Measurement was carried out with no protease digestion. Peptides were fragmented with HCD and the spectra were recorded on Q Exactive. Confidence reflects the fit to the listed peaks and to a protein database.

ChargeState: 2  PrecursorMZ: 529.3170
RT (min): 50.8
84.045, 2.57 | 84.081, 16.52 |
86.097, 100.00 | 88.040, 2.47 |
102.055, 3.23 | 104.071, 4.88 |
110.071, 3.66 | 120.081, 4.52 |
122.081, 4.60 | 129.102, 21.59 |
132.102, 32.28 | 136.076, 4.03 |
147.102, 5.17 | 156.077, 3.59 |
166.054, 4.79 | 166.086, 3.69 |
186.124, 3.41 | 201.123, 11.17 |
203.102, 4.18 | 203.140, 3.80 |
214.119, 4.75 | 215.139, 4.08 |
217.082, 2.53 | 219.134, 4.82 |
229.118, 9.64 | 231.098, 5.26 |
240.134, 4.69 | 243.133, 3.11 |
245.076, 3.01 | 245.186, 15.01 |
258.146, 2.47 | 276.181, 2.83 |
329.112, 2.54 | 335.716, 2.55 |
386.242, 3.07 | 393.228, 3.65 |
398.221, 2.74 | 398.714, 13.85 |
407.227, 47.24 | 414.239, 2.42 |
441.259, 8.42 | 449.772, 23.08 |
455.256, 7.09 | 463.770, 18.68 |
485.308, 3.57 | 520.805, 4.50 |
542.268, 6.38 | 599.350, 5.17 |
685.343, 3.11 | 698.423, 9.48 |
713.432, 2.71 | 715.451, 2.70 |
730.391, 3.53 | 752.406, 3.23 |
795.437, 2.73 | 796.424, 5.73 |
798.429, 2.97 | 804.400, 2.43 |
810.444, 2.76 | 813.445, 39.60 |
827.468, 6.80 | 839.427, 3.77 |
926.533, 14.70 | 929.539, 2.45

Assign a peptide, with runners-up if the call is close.
1. KEKVNVDII (prob. 0.99)

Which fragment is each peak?
84.05 (E-H2O immonium) | 84.08 (K-NH3 immonium) | 86.10 (L/I immonium) | 88.04 (D immonium) | 102.06 (E immonium) | 132.10 (y1) | 186.12 (internal VN-CO) | 201.12 (internal DI-CO) | 214.12 (internal VN) | 229.12 (internal DI) | 240.13 (b2-H2O) | 245.19 (y2) | 258.15 (b2) | 386.24 (b3) | 398.22 (b7-H2O++) | 398.71 (b7-NH3++) | 407.23 (b7++) | 455.26 (b8-NH3++) | 463.77 (b8++) | 485.31 (b4) | 520.81 (precursor-NH3++) | 599.35 (b5) | 698.42 (b6) | 795.44 (b7-H2O) | 796.42 (b7-NH3) | 813.45 (b7) | 926.53 (b8) | 929.54 (y8)

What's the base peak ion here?
m/z 86.097 is L/I immonium: the immonium ion of leucine or isoleucine.

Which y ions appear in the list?
y1, y2 and y8.